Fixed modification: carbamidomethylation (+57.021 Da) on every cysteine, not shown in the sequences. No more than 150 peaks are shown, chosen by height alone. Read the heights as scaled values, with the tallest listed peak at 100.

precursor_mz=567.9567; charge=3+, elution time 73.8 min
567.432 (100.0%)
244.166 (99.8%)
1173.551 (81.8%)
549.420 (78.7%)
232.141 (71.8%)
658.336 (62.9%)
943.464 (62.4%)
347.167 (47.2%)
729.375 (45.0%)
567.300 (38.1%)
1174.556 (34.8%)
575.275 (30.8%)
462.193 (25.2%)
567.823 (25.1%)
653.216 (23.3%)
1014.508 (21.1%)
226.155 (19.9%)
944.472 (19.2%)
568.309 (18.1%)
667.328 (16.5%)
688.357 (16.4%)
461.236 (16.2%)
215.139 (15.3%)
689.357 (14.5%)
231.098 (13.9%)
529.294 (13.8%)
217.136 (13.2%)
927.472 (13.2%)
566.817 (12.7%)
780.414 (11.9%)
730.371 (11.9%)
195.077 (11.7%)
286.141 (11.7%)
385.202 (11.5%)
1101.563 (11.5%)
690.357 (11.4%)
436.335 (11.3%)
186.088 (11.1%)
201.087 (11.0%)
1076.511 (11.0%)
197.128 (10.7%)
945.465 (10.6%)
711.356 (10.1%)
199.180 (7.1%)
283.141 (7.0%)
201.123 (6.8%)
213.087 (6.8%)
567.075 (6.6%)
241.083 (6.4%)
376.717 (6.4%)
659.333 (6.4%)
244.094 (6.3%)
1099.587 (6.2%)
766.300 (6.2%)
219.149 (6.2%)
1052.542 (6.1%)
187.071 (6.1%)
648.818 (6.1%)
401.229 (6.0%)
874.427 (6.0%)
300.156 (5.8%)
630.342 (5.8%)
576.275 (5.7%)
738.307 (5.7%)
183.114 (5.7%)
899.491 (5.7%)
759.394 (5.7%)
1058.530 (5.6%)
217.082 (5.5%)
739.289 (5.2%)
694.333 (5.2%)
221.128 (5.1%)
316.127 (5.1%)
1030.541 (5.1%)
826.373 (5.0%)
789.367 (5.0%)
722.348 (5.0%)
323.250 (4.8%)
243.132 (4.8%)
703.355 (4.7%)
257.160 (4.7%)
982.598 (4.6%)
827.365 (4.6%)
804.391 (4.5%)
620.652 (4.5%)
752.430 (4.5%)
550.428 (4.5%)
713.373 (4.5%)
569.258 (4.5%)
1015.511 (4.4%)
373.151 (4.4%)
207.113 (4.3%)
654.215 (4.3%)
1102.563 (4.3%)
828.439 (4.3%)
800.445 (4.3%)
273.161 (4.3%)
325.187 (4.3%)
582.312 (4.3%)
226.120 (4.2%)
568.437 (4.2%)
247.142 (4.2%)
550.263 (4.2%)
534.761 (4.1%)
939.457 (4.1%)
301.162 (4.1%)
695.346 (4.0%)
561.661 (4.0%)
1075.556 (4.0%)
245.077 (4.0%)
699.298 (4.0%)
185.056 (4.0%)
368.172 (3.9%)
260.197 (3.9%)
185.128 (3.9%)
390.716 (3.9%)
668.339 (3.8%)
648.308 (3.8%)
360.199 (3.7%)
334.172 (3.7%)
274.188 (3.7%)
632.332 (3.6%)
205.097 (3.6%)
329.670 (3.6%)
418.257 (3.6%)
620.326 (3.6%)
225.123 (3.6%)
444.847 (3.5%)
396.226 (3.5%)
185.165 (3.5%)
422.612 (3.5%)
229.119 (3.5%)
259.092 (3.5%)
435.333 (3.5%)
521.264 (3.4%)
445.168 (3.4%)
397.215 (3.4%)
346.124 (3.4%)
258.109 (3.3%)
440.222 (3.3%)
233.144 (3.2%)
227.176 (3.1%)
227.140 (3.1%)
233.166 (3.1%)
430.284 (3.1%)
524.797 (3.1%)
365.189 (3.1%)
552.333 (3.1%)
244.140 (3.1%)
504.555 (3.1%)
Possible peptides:
1. RMLQEAVDALLDN[+0.9840]GR - 99%
Modified residues: deamidation on N13 | Intensity explained: 32% | Observed mass: 1700.848 Da | Residues whose order the peaks leave open: R1-L3, G14-R15
Labelled peaks: b3^2 at 201.123; y2 at 232.141; y2 M+1 at 233.144; internal AVD at 286.141; internal EAV at 300.156; b5^2 at 329.670; y3 at 347.167; b6^2 at 365.189; b3 at 401.229; y4-NH3 at 445.168; y4 at 462.193; b4 at 529.294; y5 at 575.275; y5 M+1 at 576.275; a5 at 630.342; b5 at 658.336; b5 M+1 at 659.333; y6 at 688.357; y6 M+1 at 689.357; y6 M+2 at 690.357; b6-H2O at 711.356; b6 at 729.375; y7 at 759.394; a7 at 800.445; b7 at 828.439; y8 at 874.427; b8 at 943.464; b8 M+1 at 944.472; b9 at 1014.508; b9 M+1 at 1015.511

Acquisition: Digestion of the proteins employed trypsin. Instrument and fragmentation method: Q Exactive, HCD.